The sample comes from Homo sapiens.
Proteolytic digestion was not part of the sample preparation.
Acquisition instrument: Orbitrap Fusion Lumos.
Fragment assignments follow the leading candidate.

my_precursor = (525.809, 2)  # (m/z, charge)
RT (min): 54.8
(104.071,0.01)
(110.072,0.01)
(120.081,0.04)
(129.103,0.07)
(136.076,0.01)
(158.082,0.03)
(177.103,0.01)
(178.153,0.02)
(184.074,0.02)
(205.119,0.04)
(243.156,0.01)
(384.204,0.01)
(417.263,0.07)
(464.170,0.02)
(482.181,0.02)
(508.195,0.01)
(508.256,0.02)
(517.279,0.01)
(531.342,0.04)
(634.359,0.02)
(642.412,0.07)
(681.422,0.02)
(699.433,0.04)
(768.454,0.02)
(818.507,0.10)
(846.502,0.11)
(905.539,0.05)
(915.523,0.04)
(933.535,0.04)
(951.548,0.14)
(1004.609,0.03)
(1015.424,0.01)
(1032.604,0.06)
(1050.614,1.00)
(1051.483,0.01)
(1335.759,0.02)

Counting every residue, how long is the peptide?
It contains 9 residues.

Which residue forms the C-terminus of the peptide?
V, valine.

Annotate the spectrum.
y2 +SV: 205.119
y6: 634.359
b3 +RLF: 417.263
b5 +PK: 642.412
b6 +G: 699.433
b7 +F: 846.502
b8 +S: 933.535
b6-H2O: 681.422
b8-H2O: 915.523
a7: 818.507
a8: 905.539
p: 1050.614
internal PKGFS: 517.279
imm(F): 120.081

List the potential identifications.
1) RLFPKGFSV	0.99